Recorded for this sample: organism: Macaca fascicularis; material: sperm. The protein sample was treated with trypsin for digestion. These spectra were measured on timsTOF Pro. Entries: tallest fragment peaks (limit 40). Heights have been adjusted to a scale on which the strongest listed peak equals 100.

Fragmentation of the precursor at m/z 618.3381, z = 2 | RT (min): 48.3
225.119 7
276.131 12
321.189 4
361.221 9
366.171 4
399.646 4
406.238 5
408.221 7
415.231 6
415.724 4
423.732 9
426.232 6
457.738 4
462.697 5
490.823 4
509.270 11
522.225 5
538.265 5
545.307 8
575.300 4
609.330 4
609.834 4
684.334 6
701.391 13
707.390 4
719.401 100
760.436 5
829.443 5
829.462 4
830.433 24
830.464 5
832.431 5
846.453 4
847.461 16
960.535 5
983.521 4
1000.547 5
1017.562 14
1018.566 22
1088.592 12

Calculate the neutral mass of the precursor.
That works out to 1234.662 Da: (m/z − 1.00728) × 2.

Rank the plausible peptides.
FAGLQPLTNFK
Match confidence: 0.99

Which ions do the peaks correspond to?
719.401 (y(6)) | 830.433 (y(7)-NH3) | 847.461 (y(7)) | 1017.562 (y(9)) | 701.391 (y(6)-H2O) | 1088.592 (y(10)) | 276.131 (b(3)) | 509.270 (y(4)) | 408.221 (y(3)) | 415.231 (y(7)-H2O++) | 426.232 (internal PLTN) | 1000.547 (y(9)-NH3) | 960.535 (y(8)) | 609.834 (parent-NH3++) | 415.724 (y(7)-NH3++) | 829.462 (y(7)-H2O) | 609.330 (parent-H2O++)

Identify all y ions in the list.
y3, y4, y6, y7, y8, y9 and y10.

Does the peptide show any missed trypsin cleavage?
No, none.